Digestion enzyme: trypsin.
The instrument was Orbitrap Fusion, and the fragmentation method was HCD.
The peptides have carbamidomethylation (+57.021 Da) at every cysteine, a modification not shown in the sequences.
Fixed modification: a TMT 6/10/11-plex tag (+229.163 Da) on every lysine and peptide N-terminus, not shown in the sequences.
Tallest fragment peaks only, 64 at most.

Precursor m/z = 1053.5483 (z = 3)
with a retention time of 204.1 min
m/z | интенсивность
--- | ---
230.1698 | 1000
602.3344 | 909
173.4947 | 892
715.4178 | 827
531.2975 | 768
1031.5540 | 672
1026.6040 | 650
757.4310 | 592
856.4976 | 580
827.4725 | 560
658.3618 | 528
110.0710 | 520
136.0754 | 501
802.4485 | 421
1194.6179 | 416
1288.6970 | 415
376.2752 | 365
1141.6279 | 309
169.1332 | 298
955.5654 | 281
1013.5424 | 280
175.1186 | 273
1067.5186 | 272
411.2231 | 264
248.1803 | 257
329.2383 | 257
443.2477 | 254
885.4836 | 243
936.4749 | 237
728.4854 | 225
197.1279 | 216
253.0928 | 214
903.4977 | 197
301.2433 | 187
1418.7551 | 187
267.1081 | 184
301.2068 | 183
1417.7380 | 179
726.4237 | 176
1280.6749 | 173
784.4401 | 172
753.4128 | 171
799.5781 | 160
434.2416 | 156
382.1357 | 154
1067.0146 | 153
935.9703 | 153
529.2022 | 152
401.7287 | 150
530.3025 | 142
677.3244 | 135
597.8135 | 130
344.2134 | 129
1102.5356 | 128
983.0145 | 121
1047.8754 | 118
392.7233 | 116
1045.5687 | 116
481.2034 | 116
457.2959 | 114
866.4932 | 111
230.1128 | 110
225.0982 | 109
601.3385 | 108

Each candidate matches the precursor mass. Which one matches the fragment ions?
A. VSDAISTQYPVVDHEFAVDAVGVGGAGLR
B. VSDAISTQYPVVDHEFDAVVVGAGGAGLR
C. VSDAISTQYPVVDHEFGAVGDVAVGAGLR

Answer: B, VSDAISTQYPVVDHEFDAVVVGAGGAGLR.

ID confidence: 99%
What each peak is: 175.12 [y1], 530.30 [y6], 601.34 [y7], 658.36 [y8], 757.43 [y9], 856.50 [y10], 955.57 [y11], 1026.60 [y12], 1141.63 [y13], 1288.70 [y14], 1417.74 [y15], 983.01 [y20++], 329.24 [b1], 531.30 [b3], 602.33 [b4], 715.42 [b5], 802.45 [b6], 903.50 [b7], 1031.55 [b8], 1194.62 [b9], 935.97 [b15++], 1067.01 [b17++], 1102.54 [b18++], 784.44 [b6-H2O], 885.48 [b7-H2O], 1013.54 [b8-H2O], 301.24 [a1], 1047.88 [precursor-NH3+++], 169.13 [int. PV-CO], 197.13 [int. PV], 225.10 [int. DH-CO], 230.11 [int. TQ], 253.09 [int. DH], 267.11 [int. HE], 382.14 [int. DHE], 411.22 [int. PVVD], 481.20 [int. VDHE], 529.20 [int. DHEF], 677.32 [int. PVVDHE], 110.07 [imm(H)], 136.08 [imm(Y)], 230.17 [cleaved tag], 936.47 [b15++ M+1], 1067.52 [b17++ M+1]